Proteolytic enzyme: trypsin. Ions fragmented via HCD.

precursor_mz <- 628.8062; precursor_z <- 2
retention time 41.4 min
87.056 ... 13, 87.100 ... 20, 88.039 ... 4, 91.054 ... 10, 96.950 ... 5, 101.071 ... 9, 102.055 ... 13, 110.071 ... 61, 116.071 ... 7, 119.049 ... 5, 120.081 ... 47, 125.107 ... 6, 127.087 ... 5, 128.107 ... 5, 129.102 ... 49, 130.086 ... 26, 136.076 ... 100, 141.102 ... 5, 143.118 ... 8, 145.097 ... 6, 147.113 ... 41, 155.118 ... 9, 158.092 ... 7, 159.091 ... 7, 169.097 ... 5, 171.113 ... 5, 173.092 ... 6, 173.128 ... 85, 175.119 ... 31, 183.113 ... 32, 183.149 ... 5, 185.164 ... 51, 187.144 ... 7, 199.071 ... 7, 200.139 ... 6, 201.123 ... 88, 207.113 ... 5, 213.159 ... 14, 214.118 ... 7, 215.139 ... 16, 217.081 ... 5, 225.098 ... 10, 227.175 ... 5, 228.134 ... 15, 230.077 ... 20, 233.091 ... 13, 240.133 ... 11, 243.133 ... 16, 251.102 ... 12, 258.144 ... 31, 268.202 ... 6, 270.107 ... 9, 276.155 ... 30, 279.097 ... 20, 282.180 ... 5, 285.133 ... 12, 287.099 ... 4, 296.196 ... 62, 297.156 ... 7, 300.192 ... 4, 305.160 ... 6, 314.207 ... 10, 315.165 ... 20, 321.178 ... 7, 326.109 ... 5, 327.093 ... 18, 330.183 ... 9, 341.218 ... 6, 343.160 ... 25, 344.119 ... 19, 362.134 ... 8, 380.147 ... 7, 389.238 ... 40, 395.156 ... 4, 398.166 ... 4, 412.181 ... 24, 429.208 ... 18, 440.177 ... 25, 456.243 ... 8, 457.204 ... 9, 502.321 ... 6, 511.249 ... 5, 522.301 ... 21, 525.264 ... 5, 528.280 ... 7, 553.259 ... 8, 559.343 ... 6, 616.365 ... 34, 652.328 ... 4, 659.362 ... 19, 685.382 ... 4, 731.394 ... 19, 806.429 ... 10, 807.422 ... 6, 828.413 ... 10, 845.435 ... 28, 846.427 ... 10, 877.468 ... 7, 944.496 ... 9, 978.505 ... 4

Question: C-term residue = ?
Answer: It is arginine (R).

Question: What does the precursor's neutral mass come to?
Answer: 1255.598 Da, i.e. (m/z − 1.00728) × 2.

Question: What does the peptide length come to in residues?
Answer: The peptide has 10 residues.

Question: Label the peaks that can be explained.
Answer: y1 at 175.119 | y4 at 522.301 | y5 at 659.362 | y5 2+ at 330.183 | y6 at 806.429 | y7 at 877.468 | y8 at 978.505 | b2 at 279.097 | b3 at 380.147 | y1-NH3 at 158.092 | y2-NH3 at 305.160 | y5-H2O 2+ at 321.178 | b3-H2O at 362.134 | a2 at 251.102 | Imm-D at 88.039 | Imm-H at 110.071 | Imm-F at 120.081 | Imm-Y at 136.076

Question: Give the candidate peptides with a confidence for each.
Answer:
1. YDTAFHSLFR - 0.99
Probable co-eluting peptide: LSLVNDGGIIEK (2+, m/z 629.36): y1 at 147.113 | b2 at 201.123 | y2 at 276.155 | b3 at 314.207 | y3 at 389.238 | y4 at 502.321 | y5 at 559.343 | y6 at 616.365 | y7 at 731.394 | y8 at 845.435 | y9 at 944.496